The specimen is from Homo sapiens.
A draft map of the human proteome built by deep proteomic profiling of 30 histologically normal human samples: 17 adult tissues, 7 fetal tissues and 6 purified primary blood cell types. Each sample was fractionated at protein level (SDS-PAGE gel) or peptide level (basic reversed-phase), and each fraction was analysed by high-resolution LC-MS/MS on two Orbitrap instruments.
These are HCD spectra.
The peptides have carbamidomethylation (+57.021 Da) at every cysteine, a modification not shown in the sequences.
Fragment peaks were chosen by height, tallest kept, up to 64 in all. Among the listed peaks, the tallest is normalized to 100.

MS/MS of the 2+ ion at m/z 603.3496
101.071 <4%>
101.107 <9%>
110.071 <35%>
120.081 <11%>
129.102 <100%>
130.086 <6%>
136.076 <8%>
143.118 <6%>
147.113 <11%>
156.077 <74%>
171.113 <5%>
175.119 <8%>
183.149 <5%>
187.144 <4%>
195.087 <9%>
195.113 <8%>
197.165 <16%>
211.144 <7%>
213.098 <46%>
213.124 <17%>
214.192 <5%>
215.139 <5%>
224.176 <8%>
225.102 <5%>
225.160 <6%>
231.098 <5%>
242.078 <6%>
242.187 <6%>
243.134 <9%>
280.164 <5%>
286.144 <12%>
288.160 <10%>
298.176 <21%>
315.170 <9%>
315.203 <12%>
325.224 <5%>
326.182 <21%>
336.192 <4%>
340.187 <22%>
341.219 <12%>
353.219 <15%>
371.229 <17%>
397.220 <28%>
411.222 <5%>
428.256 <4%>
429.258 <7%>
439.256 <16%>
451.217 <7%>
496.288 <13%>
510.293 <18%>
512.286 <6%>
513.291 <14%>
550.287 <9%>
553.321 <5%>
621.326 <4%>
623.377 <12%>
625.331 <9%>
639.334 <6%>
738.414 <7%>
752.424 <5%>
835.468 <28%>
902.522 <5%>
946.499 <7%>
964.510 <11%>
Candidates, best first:
  KIEPLEVALGH: 99%
PTMs: none
Chemical formula: C55H92N14O16
Monoisotopic mass: 1204.6816 Da
Precursor error: +2.5 ppm
Matched intensity: 56%
Observed mass: 1204.685 Da
Order not fixed by the main ion series: K1-I2
Fragment ions:
101.071 <4%> unknown
101.107 <9%> a1
110.071 <35%> imm H
120.081 <11%> unknown
129.102 <100%> unknown
130.086 <6%> unknown
136.076 <8%> unknown
143.118 <6%> int. VA-CO
147.113 <11%> unknown
156.077 <74%> y1
171.113 <5%> int. VA
175.119 <8%> unknown
183.149 <5%> int. PL-CO
187.144 <4%> unknown
195.087 <9%> y2-H2O
195.113 <8%> unknown
197.165 <16%> unknown
211.144 <7%> int. PL
213.098 <46%> y2
213.124 <17%> unknown
214.192 <5%> a2
215.139 <5%> int. IE-CO
224.176 <8%> b2-H2O
225.102 <5%> unknown
225.160 <6%> b2-NH3
231.098 <5%> unknown
242.078 <6%> unknown
242.187 <6%> b2
243.134 <9%> int. IE
280.164 <5%> unknown
286.144 <12%> unknown
288.160 <10%> unknown
298.176 <21%> unknown
315.170 <9%> unknown
315.203 <12%> unknown
325.224 <5%> unknown
326.182 <21%> y3
336.192 <4%> unknown
340.187 <22%> int. IEP
341.219 <12%> int. VALG
353.219 <15%> b3-H2O
371.229 <17%> b3
397.220 <28%> y4
411.222 <5%> unknown
428.256 <4%> unknown
429.258 <7%> unknown
439.256 <16%> int. PLEV
451.217 <7%> unknown
496.288 <13%> y5
510.293 <18%> int. PLEVA
512.286 <6%> unknown
513.291 <14%> unknown
550.287 <9%> unknown
553.321 <5%> unknown
621.326 <4%> unknown
623.377 <12%> int. PLEVAL
625.331 <9%> y6
639.334 <6%> unknown
738.414 <7%> y7
752.424 <5%> unknown
835.468 <28%> y8
902.522 <5%> unknown
946.499 <7%> y9-H2O
964.510 <11%> y9